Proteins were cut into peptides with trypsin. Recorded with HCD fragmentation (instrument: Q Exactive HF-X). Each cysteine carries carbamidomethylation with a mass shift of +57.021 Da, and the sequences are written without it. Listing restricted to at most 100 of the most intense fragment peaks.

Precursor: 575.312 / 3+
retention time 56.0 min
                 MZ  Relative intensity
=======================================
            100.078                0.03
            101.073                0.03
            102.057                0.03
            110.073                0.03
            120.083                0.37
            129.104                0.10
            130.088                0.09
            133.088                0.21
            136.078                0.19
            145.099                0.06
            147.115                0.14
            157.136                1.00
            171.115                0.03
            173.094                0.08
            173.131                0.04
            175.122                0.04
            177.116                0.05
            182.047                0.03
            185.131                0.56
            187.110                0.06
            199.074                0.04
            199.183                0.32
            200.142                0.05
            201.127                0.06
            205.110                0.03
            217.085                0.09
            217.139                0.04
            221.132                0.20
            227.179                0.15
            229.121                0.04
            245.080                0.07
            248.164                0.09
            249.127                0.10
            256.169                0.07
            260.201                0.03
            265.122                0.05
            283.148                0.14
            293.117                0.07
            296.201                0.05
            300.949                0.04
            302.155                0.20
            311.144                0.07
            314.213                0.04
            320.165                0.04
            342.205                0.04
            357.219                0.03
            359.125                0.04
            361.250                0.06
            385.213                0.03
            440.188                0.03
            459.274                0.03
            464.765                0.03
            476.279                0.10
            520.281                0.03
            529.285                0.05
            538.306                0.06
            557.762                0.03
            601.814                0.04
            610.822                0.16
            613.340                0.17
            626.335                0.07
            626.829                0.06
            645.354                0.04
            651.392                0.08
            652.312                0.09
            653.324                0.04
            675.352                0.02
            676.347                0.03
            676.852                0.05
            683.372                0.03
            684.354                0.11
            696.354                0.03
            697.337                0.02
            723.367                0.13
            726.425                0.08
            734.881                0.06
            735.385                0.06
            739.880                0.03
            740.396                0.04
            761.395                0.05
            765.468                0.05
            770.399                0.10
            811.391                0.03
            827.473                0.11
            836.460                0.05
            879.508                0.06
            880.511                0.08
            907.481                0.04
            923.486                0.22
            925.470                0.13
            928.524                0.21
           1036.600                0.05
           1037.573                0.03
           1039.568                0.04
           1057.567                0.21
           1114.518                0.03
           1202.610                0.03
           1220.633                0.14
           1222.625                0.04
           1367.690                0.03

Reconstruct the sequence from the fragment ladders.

Precursor (3+) at m/z 575.312: neutral mass 1722.914 Da.

y ladder, read from the C-terminal end, beginning with water plus a proton (19.018):
y1 147.115: +128.097 = K
y2 248.164: +101.049 = T
y3 361.250: +113.086 = L/I
y4 476.279: +115.029 = D
y5 613.340: +137.061 = H
y6 726.425: +113.085 = L/I
y7 827.473: +101.048 = T
y8 928.524: +101.051 = T
y9 1057.567: +129.043 = E
y10 1220.633: +163.066 = Y
Last y ion to whole peptide (MH+): 503.29 = an unassigned stretch

The b series goes from the N-terminus, and its starting value is a proton (1.007):
b2 185.131: +184.124 = a gap that may be A + L/I (this step gives no order)
b3 256.169: +71.038 = A
b4 357.219: +101.050 = T

From b 357.219, y 1220.633 and the neutral mass: 147.08 = F

Reading, N- to C-terminus: (184.124 Da)ATFYETTLHDLTK (unresolved stretches are given as masses). L stands for leucine or isoleucine, which have the same mass.

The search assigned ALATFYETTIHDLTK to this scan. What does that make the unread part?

- AL: calculated 184.121, observed 184.124
Total: 1722.883 Da calculated, 1722.914 Da from the precursor.

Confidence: very strong
Peak assignments:
102.06 imm E
110.07 imm H
120.08 imm F
129.10 y1-H2O
130.09 y1-NH3
136.08 imm Y
145.10 internal AT-CO
147.12 y1
157.14 a2
173.09 internal AT
185.13 b2
201.13 internal DL-CO
221.13 internal TF-CO
229.12 internal DL
248.16 y2
249.13 internal TF
256.17 b3
265.12 internal YE-CO
283.15 internal FY-CO
293.12 internal YE
302.16 internal ATF-H2O
311.14 internal FY
320.17 internal ATF
357.22 b4
361.25 y3
440.19 internal FYE
464.77 y8++
476.28 y4
520.28 y9-H2O++
529.29 y9++
601.81 y10-H2O++
610.82 y10++
613.34 y5
675.35 y11-H2O++
684.35 y11++
726.43 y6
734.88 y12++
735.39 y12++ iso1
761.40 y13-H2O++
770.40 y13++
827.47 y7
928.52 y8
1057.57 y9
1220.63 y10
Looks chimeric with: LGVDILYVTR [z=2] - b2 171.12, y1 175.12, b4 385.21, y4 538.31, y5 651.39, y7 879.51